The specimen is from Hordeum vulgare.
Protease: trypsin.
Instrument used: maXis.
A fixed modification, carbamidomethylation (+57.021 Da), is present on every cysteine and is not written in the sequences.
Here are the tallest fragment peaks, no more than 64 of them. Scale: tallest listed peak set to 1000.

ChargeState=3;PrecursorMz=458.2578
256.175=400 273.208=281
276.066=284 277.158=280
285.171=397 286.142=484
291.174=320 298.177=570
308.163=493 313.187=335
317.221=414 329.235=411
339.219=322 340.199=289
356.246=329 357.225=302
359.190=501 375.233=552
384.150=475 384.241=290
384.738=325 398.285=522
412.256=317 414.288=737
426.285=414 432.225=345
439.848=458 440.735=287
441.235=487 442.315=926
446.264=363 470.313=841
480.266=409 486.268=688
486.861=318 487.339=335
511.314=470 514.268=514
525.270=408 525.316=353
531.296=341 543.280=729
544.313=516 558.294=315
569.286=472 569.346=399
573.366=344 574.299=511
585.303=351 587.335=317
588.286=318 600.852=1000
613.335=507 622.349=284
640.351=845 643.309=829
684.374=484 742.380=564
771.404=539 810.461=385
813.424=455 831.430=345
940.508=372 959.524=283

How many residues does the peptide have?
The peptide has 12 residues.

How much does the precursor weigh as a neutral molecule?
1371.752 Da; that is (m/z − 1.00728) times 3.

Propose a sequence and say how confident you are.
GDLKEVREEVAK
P(correct): 99%
Next best: none

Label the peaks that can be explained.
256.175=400[n/a] 273.208=281[n/a]
276.066=284[n/a] 277.158=280[n/a]
285.171=397[n/a] 286.142=484[b3+]
291.174=320[n/a] 298.177=570[n/a]
308.163=493[n/a] 313.187=335[n/a]
317.221=414[y3+] 329.235=411[n/a]
339.219=322[n/a] 340.199=289[n/a]
356.246=329[n/a] 357.225=302[n/a]
359.190=501[n/a] 375.233=552[n/a]
384.150=475[n/a] 384.241=290[n/a]
384.738=325[n/a] 398.285=522[n/a]
412.256=317[n/a] 414.288=737[n/a]
426.285=414[n/a] 432.225=345[n/a]
439.848=458[n/a] 440.735=287[n/a]
441.235=487[n/a] 442.315=926[n/a]
446.264=363[y4+] 470.313=841[n/a]
480.266=409[y8++] 486.268=688[n/a]
486.861=318[n/a] 487.339=335[n/a]
511.314=470[n/a] 514.268=514[n/a]
525.270=408[b5-H2O+] 525.316=353[n/a]
531.296=341[n/a] 543.280=729[b5+]
544.313=516[y9++] 558.294=315[n/a]
569.286=472[n/a] 569.346=399[n/a]
573.366=344[n/a] 574.299=511[n/a]
585.303=351[n/a] 587.335=317[n/a]
588.286=318[n/a] 600.852=1000[y10++]
613.335=507[n/a] 622.349=284[n/a]
640.351=845[n/a] 643.309=829[n/a]
684.374=484[n/a] 742.380=564[n/a]
771.404=539[n/a] 810.461=385[n/a]
813.424=455[n/a] 831.430=345[n/a]
940.508=372[n/a] 959.524=283[y8+]

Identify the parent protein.
60S acidic ribosomal protein P0 (F2DBD4), residues 96 to 107; the same sequence is also encoded elsewhere (other genes: 1).

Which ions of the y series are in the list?
y3, y4, y8, y9 and y10.

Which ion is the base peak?
Identity of m/z 600.852: y10++ - the last 10 residues (LKEVREEVAK), charge 2+.

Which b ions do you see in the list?
b3 and b5.